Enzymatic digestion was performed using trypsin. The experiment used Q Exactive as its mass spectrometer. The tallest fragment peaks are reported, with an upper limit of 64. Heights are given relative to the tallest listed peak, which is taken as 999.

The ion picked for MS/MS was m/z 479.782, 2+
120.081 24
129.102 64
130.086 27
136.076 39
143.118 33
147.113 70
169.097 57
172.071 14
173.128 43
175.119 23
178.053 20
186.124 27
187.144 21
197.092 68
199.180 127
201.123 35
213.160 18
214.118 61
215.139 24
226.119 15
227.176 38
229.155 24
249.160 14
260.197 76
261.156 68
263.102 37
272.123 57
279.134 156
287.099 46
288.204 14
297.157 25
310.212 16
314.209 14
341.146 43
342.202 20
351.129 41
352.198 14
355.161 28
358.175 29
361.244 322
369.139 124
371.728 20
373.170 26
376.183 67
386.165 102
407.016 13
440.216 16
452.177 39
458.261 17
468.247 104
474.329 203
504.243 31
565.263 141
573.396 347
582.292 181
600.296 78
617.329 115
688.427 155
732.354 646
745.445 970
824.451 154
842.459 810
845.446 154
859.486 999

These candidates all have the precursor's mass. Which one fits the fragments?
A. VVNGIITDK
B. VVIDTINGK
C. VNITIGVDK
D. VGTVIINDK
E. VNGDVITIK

Option: E; peptide: VNGDVITIK. Matches (b and y ions) = 2 for A, 2 for B, 4 for C, 3 for D and 10 for E.

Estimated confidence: confident, 99%
Matched peaks:
- 129.102: y1-H2O
- 130.086: y1-NH3
- 147.113: y1
- 172.071: internal-NG
- 186.124: a2
- 187.144: internal-IT-CO
- 197.092: b2-NH3
- 213.160: internal-VI
- 214.118: b2
- 215.139: internal-IT
- 229.155: y4-NH3(2+)
- 260.197: y2
- 272.123: internal-GDV
- 287.099: internal-NGD
- 314.209: internal-VIT
- 361.244: y3
- 369.139: b4-NH3
- 386.165: b4
- 474.329: y4
- 573.396: y5
- 688.427: y6
- 745.445: y7
- 842.459: y8-NH3
- 859.486: y8